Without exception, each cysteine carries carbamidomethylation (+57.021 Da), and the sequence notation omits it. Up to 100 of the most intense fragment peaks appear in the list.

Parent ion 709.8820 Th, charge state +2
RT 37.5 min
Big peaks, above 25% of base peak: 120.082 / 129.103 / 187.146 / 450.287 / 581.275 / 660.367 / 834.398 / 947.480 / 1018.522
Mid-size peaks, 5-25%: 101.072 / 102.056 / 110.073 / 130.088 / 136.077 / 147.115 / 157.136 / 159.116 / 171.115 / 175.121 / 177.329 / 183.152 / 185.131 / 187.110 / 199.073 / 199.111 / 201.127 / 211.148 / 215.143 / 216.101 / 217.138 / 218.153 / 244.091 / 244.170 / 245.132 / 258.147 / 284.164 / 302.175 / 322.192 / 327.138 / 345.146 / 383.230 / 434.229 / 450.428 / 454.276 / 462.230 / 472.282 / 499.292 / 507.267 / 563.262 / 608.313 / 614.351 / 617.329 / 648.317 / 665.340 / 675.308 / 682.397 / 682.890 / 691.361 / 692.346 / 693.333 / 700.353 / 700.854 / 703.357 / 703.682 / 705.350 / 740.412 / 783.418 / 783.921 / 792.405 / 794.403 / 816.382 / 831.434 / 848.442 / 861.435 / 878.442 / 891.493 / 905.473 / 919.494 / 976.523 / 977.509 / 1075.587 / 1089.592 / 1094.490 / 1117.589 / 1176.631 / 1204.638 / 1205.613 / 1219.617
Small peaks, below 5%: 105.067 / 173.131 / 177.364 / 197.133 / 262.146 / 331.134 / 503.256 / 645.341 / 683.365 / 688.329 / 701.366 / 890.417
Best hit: TLSVAIEGSVDEAK
Posterior probability: 99%
PTMs: none; Formula: C60H103N15O24; Error: +13.7 ppm; Share of listed intensity explained: 30%; Backbone bonds with an ion: 9 of 13
Assignments: E immonium (102.056) | y1-H2O (129.103) | y1-NH3 (130.088) | y1 (147.115) | a2 (187.146) | b2-H2O (197.133) | y2-NH3 (201.127) | b2 (215.143) | y2 (218.153) | internal-SVA (258.147) | b3-H2O (284.164) | b3 (302.175) | b4-H2O (383.230) | b5-H2O (454.276) | y4 (462.230) | b5 (472.282) | y7-NH3 (688.329) | precursor-NH3²⁺ (701.366) | y7 (705.350) | y8-H2O (816.382) | y8 (834.398) | y9 (947.480) | y10 (1018.522) | y11 (1117.589)

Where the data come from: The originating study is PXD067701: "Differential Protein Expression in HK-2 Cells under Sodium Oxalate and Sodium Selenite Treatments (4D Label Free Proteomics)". The sample was taken from Homo sapiens. Sample details: strain: HK-2; material: cells. Enzymatic digestion was performed using trypsin. Acquired on Q Exactive with HCD.